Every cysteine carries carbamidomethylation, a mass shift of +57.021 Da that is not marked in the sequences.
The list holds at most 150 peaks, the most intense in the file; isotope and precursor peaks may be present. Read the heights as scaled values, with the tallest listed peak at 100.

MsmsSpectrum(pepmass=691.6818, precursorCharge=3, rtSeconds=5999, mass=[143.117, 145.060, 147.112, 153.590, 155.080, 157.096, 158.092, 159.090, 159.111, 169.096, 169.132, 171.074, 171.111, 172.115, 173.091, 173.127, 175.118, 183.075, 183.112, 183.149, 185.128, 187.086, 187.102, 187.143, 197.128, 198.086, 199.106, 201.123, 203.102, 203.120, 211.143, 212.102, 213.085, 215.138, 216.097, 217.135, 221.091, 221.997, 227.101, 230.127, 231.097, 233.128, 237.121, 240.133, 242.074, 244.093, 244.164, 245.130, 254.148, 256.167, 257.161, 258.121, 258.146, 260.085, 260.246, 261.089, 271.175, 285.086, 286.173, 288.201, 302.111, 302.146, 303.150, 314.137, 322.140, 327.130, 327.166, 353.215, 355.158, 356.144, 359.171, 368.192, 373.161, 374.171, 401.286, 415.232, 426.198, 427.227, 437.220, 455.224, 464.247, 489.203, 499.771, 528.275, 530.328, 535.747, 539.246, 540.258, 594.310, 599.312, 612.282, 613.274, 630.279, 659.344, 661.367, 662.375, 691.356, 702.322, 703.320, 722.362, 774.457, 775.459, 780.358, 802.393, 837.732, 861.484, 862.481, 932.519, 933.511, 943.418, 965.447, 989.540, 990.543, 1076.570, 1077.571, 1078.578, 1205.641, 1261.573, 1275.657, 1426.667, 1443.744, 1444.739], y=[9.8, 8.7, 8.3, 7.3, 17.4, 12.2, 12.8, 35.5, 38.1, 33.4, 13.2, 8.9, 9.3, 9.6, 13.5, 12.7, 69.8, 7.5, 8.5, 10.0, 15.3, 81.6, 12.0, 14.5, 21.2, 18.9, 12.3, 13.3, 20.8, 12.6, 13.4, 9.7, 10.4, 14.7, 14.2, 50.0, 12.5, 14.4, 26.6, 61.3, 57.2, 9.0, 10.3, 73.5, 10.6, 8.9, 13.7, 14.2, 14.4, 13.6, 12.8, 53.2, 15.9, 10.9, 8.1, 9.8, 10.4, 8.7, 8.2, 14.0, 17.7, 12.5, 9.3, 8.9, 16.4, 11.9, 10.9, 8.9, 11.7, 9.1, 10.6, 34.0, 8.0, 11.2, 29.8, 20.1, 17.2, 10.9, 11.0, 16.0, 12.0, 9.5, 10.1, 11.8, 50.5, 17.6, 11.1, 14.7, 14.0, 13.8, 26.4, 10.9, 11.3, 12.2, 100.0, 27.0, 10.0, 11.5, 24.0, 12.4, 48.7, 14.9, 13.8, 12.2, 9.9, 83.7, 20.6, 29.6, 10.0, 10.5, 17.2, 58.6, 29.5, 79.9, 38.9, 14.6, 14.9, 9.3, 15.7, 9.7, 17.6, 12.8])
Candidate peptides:
  AWDGSLPAAQSGASLMEILR [very strong]
Molecular formula: C90H145N25O29S
Precursor error: -6.0 ppm
Intensity explained: 49%
Bond coverage: 13 of 19
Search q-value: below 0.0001
Precursor neutral mass: 2072.024 Da
Assignments: 661.367 is y5, 861.484 is y7, 1076.570 is y10, 240.133 is int PAA, 175.118 is y1, 230.127 is a2, 989.540 is y9, 258.121 is b2, 530.328 is y4, 774.457 is y6, 1077.571 is y10 iso1, 159.090 is W immonium, 368.192 is int PAAQ, 401.286 is y3, 932.519 is y8, 990.543 is y9 iso1, 662.375 is y5 iso1, 612.282 is b6-H2O, 862.481 is y7 iso1, 198.086 is int SGA-H2O, 1443.744 is y14, 455.224 is int PAAQS, 258.146 is int GSL, 1275.657 is y12, 775.459 is y6 iso1, 1078.578 is y10 iso2, 216.097 is int SGA, 288.201 is y2, 594.310 is y11-NH3 2+, 780.358 is b8-H2O, 158.092 is y1-NH3, 1444.739 is y14 iso1, 630.279 is b6, 374.171 is int LME, 260.085 is int DGS, 242.074 is int DGS-H2O, 271.175 is y2-NH3, 353.215 is int LPAA

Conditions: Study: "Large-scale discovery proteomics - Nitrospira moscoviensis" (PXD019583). Organism: Nitrospira moscoviensis. Sample details: run type: fraction series; strain: M-1; genome: NZ_CP011801.1; material: cells; medium: NOB mineral salts medium with nitrite; setting: membrane bioreactor, steady state; extract: soluble protein fraction, high pH reversed-phase fractionated; fraction: high pH fraction 6. Proteins were proteolysed with trypsin. MS instrument: Q Exactive.